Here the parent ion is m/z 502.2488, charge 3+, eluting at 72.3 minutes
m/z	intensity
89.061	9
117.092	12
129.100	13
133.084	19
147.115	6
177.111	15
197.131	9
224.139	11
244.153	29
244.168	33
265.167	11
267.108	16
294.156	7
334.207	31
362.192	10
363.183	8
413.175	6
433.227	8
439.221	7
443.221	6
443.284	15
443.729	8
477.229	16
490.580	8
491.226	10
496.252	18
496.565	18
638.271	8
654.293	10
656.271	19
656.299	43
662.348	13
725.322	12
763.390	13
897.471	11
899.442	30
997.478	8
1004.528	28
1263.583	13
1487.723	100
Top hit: QLHEYATK[+57.0215]NTDK
Confidence: strong
PTMs: carbamidomethylation on K8 | Chemical formula: C64H101N19O23 | Theoretical neutral mass: 1503.7318 Da | Error: -4.8 ppm | Measured neutral mass: 1503.725 Da | Order taken from the database: Q1-L2, H3-E4, Y5-A6, T10-D11
What each peak is: y(1)-H2O (129.10), y(1) (147.12), b(2)-H2O (224.14), y(3) (363.18), y(4) (477.23), b(4)-NH3 (491.23), precursor-H2O³⁺ (496.25), precursor-NH3³⁺ (496.57), b(5)-NH3 (654.29), y(5) (662.35), b(6)-NH3 (725.32), y(6) (763.39), y(8) (997.48), y(10) (1263.58)

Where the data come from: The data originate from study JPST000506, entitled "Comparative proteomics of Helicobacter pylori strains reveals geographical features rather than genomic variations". Proteins were digested with trypsin.